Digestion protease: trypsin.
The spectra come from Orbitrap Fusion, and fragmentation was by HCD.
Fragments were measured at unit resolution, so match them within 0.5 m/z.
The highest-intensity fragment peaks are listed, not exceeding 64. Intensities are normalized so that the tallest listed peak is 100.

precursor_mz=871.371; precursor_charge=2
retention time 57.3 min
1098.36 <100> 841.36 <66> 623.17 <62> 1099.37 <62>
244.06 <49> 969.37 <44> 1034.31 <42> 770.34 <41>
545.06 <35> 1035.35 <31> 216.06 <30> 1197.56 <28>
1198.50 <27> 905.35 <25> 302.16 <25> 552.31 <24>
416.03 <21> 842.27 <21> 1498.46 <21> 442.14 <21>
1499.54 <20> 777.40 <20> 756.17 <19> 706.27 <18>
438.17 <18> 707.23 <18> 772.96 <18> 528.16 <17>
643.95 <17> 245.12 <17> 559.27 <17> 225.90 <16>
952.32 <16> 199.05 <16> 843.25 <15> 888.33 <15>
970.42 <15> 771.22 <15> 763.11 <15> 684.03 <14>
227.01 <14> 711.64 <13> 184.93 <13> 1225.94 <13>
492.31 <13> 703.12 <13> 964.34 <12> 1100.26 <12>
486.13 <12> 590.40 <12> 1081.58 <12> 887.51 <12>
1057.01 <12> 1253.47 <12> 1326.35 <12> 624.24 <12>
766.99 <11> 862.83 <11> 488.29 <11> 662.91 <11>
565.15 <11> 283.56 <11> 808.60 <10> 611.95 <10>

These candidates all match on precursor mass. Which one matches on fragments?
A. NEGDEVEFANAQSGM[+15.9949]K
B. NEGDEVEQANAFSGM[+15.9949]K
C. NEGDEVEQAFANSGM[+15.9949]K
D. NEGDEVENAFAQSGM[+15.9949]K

C.

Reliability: 99%
Interpreted peaks:
a2	216.06
b2-H2O	225.90
b2	244.06
b4	416.03
y4	438.17
b5-NH3	528.16
b5	545.06
y5	552.31
y6	623.17
y6 isotope	624.24
b6	643.95
b7-NH3	756.17
y7	770.34
y7 isotope	771.22
y8	841.36
y8 isotope	842.27
y9-NH3	952.32
y9	969.37
y9 isotope	970.42
y10	1098.36
y10 isotope	1099.37
y11	1197.56
y12	1326.35
y14	1498.46
y14 isotope	1499.54